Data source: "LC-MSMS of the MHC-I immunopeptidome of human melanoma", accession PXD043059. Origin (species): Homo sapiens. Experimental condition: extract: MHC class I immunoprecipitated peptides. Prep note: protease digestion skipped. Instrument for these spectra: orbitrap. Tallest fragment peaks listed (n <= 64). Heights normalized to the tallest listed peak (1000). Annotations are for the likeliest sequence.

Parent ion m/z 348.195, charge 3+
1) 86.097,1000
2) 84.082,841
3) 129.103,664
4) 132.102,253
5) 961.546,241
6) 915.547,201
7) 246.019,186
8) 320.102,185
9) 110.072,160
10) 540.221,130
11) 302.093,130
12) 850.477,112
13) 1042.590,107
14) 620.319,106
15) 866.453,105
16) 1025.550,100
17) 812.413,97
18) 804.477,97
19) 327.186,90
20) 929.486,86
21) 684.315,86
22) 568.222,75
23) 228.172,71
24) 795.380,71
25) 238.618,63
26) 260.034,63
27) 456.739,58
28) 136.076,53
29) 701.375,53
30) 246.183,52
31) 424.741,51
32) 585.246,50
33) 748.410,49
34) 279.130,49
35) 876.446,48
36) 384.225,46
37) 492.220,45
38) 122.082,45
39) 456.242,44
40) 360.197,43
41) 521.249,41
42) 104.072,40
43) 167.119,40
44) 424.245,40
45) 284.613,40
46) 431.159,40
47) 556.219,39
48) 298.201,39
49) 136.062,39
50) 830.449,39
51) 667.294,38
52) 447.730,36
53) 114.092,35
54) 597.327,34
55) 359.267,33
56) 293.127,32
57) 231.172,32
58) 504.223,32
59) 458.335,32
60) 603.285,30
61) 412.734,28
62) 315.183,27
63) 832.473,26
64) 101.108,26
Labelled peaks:
132.102 y1 +I
231.172 y2 +V
359.267 y3 +K
458.335 y4 +V
298.201 y5 2+ +H
384.225 y7 2+ +GD
585.246 b5
293.127 b5 2+
684.315 b6 +V
812.413 b7 +K
456.242 b8 2+ +V
114.092 y1-H2O
850.477 y8-CH4SO
431.159 b4-NH3
521.249 b5-CH4SO
568.222 b5-NH3
284.613 b5-NH3 2+
620.319 b6-CH4SO
667.294 b6-NH3
748.410 b7-CH4SO
795.380 b7-NH3
447.730 b8-NH3 2+
101.108 a1
84.082 Imm-K-NH3
86.097 Imm-L/I
110.072 Imm-H
Best match: KM[Oxidation]GDHVKVI
Posterior probability: 0.99
Modified residues: oxidation on M2 | Matched intensity: 50% | Protein: Transcription elongation factor SPT5 (SUPT5H, O00267) | Position in protein: 473-481 | Measured neutral mass: 1041.563 Da | Order not shown by the fragments: K1-M2, G3-D4